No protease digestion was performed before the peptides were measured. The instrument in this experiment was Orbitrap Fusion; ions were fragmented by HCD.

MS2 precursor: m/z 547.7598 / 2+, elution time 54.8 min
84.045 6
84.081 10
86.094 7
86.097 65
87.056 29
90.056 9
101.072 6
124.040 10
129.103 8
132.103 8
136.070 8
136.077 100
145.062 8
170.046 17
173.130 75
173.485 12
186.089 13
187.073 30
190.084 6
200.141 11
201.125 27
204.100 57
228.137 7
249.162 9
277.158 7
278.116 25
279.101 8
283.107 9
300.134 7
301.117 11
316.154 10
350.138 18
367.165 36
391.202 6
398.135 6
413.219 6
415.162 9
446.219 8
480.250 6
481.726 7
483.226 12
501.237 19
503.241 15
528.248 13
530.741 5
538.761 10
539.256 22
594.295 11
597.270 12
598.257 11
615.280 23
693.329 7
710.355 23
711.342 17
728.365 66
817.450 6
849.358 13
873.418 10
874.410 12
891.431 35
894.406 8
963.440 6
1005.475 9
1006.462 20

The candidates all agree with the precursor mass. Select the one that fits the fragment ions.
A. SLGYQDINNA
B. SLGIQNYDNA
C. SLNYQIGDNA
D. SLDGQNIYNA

Final answer: D, SLDGQNIYNA.

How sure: almost certain, 99%
Annotated peaks: 84.045 immonium Q-NH3; 86.097 immonium L/I; 87.056 immonium N; 90.056 y1; 101.072 immonium Q; 136.077 immonium Y; 173.130 a2; 186.089 y2-H2O; 187.073 y2-NH3; 200.141 internal-NI-CO; 201.125 b2; 204.100 y2; 228.137 internal-NI; 249.162 internal-IY-CO; 277.158 internal-IY; 278.116 internal-YN; 300.134 internal-GQN; 301.117 internal-DGQ; 316.154 b3; 350.138 y3-NH3; 367.165 y3; 391.202 internal-NIY; 413.219 internal-GQNI; 415.162 internal-DGQN; 480.250 y4; 483.226 b5-H2O; 501.237 b5; 538.761 precursor-H2O²⁺; 539.256 precursor-NH3²⁺; 594.295 y5; 597.270 b6-H2O; 598.257 b6-NH3; 615.280 b6; 710.355 b7-H2O; 711.342 b7-NH3; 728.365 b7; 873.418 b8-H2O; 874.410 b8-NH3; 891.431 b8; 894.406 y8; 1005.475 b9